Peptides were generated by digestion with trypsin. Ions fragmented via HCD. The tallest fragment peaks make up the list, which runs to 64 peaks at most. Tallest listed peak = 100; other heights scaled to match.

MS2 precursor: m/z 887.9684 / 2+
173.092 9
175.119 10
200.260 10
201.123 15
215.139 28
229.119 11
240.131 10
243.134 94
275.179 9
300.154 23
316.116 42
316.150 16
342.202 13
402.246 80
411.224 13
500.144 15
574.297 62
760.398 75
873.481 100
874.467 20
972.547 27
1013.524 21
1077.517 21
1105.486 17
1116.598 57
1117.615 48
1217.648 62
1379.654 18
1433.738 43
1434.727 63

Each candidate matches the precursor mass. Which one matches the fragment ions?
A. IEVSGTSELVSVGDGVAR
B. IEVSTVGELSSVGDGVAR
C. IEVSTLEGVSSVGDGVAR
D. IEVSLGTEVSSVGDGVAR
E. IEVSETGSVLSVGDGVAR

Best fit: E
Matched b and y ions by option: 8 for A, 7 for B, 7 for C, 7 for D and 10 for E.

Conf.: 90%
Fragment ions: 873.48 (y9) | 243.13 (b2) | 402.25 (y4) | 760.40 (y8) | 574.30 (y6) | 1217.65 (y13) | 1116.60 (y12) | 215.14 (a2) | 972.55 (y10) | 316.15 (internal EVS) | 201.12 (internal LS) | 342.20 (b3) | 411.22 (b4-H2O) | 229.12 (internal EV) | 175.12 (y1)